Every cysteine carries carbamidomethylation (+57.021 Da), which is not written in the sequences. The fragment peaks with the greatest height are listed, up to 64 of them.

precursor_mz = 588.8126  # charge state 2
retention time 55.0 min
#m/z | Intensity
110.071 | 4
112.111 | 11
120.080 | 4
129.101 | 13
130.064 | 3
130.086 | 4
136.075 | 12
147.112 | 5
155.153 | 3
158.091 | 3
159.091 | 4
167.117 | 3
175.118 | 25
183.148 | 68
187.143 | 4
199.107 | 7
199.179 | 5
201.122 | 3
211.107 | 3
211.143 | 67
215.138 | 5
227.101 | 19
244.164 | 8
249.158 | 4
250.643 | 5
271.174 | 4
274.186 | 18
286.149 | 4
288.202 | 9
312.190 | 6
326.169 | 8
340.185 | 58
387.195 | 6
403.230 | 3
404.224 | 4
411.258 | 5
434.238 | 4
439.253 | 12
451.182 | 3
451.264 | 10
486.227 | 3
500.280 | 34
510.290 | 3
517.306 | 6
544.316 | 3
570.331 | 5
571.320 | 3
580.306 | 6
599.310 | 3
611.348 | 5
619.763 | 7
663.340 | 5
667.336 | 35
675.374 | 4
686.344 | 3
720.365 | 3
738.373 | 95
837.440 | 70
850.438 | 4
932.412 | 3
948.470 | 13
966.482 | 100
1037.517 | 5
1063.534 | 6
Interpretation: (+26)-LAEVASEYLR (fairly confident)
Monoisotopic mass: 1175.6186 Da
Matched intensity: 72%
Backbone bonds with an ion: 9 of 9
Neutral mass: 1175.611 Da
Fragment assignments:
* 112.111 = a1
* 136.075 = imm. Y
* 158.091 = y1-NH3
* 175.118 = y1
* 183.148 = a2
* 211.143 = b2
* 271.174 = y2-NH3
* 288.202 = y2
* 312.190 = a3
* 340.185 = b3
* 411.258 = a4
* 434.238 = y3-NH3
* 439.253 = b4
* 451.182 = internal ASEY
* 451.264 = y3
* 510.290 = b5
* 580.306 = y4
* 667.336 = y5
* 720.365 = y6-H2O
* 738.373 = y6
* 837.440 = y7
* 948.470 = y8-H2O
* 966.482 = y8
* 1037.517 = y9

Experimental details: Enzyme: trypsin. The instrument was Orbitrap Fusion Lumos, and the fragmentation method was HCD.